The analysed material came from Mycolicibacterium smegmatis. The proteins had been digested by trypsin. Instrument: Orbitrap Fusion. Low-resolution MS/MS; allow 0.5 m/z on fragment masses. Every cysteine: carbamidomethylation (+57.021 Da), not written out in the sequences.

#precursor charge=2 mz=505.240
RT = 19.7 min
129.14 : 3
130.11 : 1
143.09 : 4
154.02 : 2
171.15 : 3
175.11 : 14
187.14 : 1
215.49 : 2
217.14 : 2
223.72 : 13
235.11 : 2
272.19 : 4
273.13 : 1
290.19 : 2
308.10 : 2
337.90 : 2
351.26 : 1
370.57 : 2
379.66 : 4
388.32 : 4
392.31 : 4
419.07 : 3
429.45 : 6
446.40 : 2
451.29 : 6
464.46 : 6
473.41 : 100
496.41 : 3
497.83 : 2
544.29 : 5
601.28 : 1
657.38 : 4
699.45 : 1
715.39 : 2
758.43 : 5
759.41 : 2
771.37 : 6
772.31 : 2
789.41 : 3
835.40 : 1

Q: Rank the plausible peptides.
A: SM[Oxidation]TLDRDR 99%

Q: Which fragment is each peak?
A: y1+ 175.11, y6-NH3+ 758.43, y4-NH3+ 544.29, y6++ 388.32, y5-NH3+ 657.38, precursor-H2O++ 496.41, b2+ 235.11, y3+ 446.40, y5++ 337.90, y2+ 290.19, y6-NH3+ iso1 759.41

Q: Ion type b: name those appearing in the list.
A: b2.

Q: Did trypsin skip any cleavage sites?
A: The count is 1, after R6.

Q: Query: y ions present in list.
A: y1, y2, y3, y5 and y6.